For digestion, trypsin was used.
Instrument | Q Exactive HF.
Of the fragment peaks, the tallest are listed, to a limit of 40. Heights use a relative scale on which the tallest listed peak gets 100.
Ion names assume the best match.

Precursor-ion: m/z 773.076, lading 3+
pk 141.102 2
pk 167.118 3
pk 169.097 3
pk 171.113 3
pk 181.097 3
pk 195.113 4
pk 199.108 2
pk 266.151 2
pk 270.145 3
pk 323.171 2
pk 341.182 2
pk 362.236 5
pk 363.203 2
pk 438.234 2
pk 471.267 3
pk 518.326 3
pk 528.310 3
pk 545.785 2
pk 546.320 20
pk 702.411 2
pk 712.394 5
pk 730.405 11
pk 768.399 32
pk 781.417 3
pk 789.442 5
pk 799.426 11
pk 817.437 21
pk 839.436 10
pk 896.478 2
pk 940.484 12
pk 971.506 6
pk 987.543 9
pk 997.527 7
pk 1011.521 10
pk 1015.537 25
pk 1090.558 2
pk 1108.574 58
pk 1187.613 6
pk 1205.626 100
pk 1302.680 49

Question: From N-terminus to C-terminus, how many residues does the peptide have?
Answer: Residue count: 21.

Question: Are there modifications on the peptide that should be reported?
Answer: Yes, it carries a TMTpro tag on the N-terminus.

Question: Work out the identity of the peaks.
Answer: {"471.267": "y4", "768.399": "y7 +PAE", "839.436": "y8 +A", "940.484": "y9 +T", "1011.521": "y10 +A", "1108.574": "y11 +P", "1205.626": "y12 +P", "1302.680": "y13 +P", "362.236": "b1 +[TMTpro]-G", "546.320": "b3 +PS", "730.405": "b5 +PS", "817.437": "b6 +S", "1015.537": "b8 +PT", "1090.558": "y11-H2O", "545.785": "y11-H2O++", "1187.613": "y12-H2O", "528.310": "b3-H2O", "712.394": "b5-H2O", "799.426": "b6-H2O", "896.478": "b7-H2O", "997.527": "b8-H2O", "518.326": "a3", "702.411": "a5", "789.442": "a6", "987.543": "a8", "141.102": "internal PA-CO", "167.118": "internal PP-CO", "169.097": "internal PA", "171.113": "internal PT-CO", "181.097": "internal PT-H2O", "195.113": "internal PP", "199.108": "internal PT", "266.151": "internal PPA", "270.145": "internal PAT", "341.182": "internal PATA", "363.203": "internal PPPA", "438.234": "internal PPATA"}

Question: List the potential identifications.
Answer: [TMTpro]-GPSPSSPTPPPATAPAEQAPR [very high]

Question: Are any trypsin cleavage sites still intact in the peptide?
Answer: Count: 0.

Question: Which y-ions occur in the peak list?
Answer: y4, y7, y8, y9, y10, y11, y12 and y13.

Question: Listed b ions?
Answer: b1, b3, b5, b6 and b8.